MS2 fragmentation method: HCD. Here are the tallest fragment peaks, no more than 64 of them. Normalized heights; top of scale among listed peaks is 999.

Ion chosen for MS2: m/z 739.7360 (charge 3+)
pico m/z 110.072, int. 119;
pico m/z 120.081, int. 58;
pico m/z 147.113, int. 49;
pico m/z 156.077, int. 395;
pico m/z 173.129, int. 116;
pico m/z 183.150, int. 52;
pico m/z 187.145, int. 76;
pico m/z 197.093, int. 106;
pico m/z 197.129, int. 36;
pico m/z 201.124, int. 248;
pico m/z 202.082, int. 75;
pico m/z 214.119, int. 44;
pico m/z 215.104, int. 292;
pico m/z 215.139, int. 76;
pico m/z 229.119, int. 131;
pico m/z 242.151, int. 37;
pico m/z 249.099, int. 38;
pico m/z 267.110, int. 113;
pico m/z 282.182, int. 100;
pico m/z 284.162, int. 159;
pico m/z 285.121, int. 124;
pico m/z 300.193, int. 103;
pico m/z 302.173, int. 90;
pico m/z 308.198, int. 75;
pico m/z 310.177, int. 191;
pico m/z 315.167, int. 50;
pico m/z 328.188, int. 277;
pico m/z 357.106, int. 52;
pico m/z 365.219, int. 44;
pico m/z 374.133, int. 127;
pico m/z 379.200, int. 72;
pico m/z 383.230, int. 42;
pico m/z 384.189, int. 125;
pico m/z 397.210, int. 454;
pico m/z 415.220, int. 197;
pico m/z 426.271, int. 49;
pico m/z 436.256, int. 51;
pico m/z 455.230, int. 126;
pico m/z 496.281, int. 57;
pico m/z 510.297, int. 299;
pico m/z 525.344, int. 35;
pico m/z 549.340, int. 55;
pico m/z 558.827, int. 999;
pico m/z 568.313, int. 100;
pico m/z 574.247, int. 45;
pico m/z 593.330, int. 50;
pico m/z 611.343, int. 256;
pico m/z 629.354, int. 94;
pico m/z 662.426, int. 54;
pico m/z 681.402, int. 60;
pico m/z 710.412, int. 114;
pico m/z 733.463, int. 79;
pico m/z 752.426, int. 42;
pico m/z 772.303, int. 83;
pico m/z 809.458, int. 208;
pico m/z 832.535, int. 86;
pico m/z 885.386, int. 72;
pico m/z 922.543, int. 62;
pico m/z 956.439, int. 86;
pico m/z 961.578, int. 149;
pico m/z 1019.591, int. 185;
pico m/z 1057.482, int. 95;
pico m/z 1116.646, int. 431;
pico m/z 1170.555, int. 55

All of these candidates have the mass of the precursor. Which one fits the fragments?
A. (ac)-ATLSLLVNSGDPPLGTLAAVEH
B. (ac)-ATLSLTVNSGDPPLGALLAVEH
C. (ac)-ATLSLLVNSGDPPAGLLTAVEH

B, that is, (ac)-ATLSLTVNSGDPPLGALLAVEH. Counting the matched b and y ions gives 7 for A, 17 for B and 7 for C.

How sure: very high, 99%
Ions assigned: immonium H (110.072); y1 (156.077); int. LS-CO (173.129); int. TL-CO (187.145); b2-H2O (197.093); int. TL-H2O (197.129); int. LS (201.124); int. NS (202.082); int. VN (214.119); b2 (215.104); int. TL (215.139); int. VE (229.119); int. LGA (242.151); y2-H2O (267.110); int. TLS-H2O (284.162); y2 (285.121); a3 (300.193); int. TLS (302.173); int. PPL (308.198); b3-H2O (310.177); int. TVN (315.167); b3 (328.188); int. PPLG (365.219); int. NSGD (374.133); y3 (384.189); b4-H2O (397.210); b4 (415.220); int. PPLGA (436.256); y4 (455.230); y10^2 (510.297); int. PPLGAL (549.340); y11^2 (558.827); y5 (568.313); b6-H2O (611.343); b6 (629.354); y6 (681.402); b7-H2O (710.412); y7 (752.426); y8 (809.458); y9 (922.543); y10 (1019.591); y11 (1116.646)